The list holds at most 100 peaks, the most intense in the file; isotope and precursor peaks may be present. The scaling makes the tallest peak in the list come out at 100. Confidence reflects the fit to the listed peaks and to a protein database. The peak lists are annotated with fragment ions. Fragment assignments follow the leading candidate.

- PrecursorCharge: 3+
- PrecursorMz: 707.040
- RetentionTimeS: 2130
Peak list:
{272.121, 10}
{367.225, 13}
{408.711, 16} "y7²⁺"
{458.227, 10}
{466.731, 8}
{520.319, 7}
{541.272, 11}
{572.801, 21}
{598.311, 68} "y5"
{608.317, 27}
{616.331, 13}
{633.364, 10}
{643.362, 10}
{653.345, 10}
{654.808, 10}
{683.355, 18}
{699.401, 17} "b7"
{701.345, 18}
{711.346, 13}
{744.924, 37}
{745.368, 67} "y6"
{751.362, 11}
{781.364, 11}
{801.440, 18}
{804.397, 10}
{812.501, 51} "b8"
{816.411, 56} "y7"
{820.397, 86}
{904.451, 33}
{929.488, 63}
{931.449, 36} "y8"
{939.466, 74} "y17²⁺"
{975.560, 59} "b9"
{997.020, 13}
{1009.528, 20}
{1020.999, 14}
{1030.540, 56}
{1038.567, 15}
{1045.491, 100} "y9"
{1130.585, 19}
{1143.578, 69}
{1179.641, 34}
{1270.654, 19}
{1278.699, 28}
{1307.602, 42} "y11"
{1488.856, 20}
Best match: KLASLADLYVNDAFGTAH[Carbamidomethyl]R (more likely than not)

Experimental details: Species: Arabidopsis thaliana. Conditions of this sample: strain: Col-0; time: 2.5 weeks growth; medium: soil, 16 hour photoperiod. Proteolysis was carried out with trypsin. Instrument of acquisition: Q Exactive.